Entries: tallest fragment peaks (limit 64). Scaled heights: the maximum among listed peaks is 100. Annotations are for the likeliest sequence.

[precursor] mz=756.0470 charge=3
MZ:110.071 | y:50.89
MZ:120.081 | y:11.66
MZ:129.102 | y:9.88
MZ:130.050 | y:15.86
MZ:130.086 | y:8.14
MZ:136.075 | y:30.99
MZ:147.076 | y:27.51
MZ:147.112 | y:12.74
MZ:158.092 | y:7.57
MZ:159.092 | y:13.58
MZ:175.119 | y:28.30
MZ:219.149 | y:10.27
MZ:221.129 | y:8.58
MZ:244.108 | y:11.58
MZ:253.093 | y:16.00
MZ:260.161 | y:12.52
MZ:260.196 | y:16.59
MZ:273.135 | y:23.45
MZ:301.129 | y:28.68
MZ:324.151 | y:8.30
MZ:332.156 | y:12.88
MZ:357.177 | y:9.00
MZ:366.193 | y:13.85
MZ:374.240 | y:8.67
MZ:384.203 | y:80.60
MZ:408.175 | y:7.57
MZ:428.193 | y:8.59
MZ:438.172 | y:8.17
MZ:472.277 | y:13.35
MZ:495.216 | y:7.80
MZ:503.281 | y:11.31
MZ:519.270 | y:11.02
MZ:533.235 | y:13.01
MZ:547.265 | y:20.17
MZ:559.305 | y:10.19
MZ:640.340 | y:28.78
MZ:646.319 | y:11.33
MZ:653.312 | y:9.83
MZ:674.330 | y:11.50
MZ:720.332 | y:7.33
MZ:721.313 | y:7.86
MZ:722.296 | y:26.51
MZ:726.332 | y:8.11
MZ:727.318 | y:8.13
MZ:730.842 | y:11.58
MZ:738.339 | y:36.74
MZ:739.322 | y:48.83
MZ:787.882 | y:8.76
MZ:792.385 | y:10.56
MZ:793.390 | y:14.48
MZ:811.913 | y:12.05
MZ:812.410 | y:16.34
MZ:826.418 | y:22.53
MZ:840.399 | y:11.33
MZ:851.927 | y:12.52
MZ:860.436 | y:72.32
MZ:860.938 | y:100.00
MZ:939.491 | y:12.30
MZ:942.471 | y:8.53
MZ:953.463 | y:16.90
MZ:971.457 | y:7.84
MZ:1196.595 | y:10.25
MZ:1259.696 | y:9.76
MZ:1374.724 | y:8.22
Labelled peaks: {"imm H": 110.071, "imm F": 120.081, "y1-H2O": 129.102, "y1-NH3": 130.086, "imm Y": 136.075, "y1": 147.112, "imm W": 159.092, "a2": 219.149, "y2": 260.196, "HY-CO internal": 273.135, "HY internal": 301.129, "VEQ internal": 357.177, "b3-H2O": 366.193, "y3": 374.240, "b3": 384.203, "y4": 503.281, "a4": 519.270, "b4": 547.265, "y5": 640.340, "PPETVE internal": 653.312, "y13(2+)": 811.913, "y13(2+) M+1": 812.410, "y6": 826.418, "y14-NH3(2+)": 851.927, "y14(2+)": 860.436, "y14(2+) M+1": 860.938, "b8": 971.457, "y9": 1196.595}
First choice: FVHYPPETVEQLWHENLK
How sure: 99%
Modified residues: none | Formula: C107H152N26O29 | Backbone bonds with an ion: 11 of 17 | Stretches of unproven order: F1-H3, P6-T8, E10-L12

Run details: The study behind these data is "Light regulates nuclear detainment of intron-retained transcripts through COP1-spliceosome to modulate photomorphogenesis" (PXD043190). The sample was sourced from Arabidopsis thaliana. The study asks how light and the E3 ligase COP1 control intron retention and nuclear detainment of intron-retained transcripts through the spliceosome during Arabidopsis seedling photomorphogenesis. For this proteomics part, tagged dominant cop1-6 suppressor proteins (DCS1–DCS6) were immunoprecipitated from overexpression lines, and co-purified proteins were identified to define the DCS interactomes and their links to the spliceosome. The sample: genotype: DCS3 overexpression (HA tag); treatment: immunoprecipitation bait DCS3 (HA tag). Protein digestion was performed with trypsin. Fragmentation: HCD; instrument: Orbitrap Fusion.